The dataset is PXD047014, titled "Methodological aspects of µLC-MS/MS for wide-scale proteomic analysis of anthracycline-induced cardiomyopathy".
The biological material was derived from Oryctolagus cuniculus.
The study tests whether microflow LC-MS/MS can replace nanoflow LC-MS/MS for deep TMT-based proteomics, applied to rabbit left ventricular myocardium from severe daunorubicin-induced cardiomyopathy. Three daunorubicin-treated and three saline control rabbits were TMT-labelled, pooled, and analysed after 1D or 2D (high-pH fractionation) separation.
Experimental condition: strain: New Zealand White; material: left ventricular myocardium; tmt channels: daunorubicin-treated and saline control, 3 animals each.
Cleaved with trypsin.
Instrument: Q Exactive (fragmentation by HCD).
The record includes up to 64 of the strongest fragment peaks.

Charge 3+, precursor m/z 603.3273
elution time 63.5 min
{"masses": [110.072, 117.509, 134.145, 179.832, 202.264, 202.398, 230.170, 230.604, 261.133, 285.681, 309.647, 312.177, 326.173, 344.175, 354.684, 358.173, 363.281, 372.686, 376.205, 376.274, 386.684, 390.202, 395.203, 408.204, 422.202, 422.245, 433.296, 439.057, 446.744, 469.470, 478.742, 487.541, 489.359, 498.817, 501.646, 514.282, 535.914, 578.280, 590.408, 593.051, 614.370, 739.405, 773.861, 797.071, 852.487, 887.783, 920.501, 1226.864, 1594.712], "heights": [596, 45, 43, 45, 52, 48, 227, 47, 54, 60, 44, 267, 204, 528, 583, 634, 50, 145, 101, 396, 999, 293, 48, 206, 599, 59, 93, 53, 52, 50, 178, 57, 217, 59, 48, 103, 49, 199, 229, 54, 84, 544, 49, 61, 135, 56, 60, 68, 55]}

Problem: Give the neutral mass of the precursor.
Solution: The value is 1806.960 Da, the product of (m/z − 1.00728) and 3.

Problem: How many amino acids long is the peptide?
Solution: 13 residues.

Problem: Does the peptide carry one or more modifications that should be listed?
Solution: The answer is yes: a TMT 6/10/11-plex tag on the N-terminus, oxidation on M2, methylthio (MMTS) blocking on C10 and a TMT 6/10/11-plex tag on K13.

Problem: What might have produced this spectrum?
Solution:
1) [TMT6plex]-SM[Oxidation]GGHGALIC[Methylthio]TLK[TMT6plex] [confident, 99%]

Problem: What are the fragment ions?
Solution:
| m/z | ion |
|---|---|
| 110.072 | immonium H |
| 230.170 | intact tag |
| 358.173 | b5^2 |
| 376.274 | y1 |
| 386.684 | b6^2 |
| 422.202 | b7^2 |
| 478.742 | b8^2 |
| 489.359 | y2 |
| 514.282 | b4-CH4SO |
| 578.280 | b4 |
| 590.408 | y3 |
| 739.405 | y4 |
| 852.487 | y5 |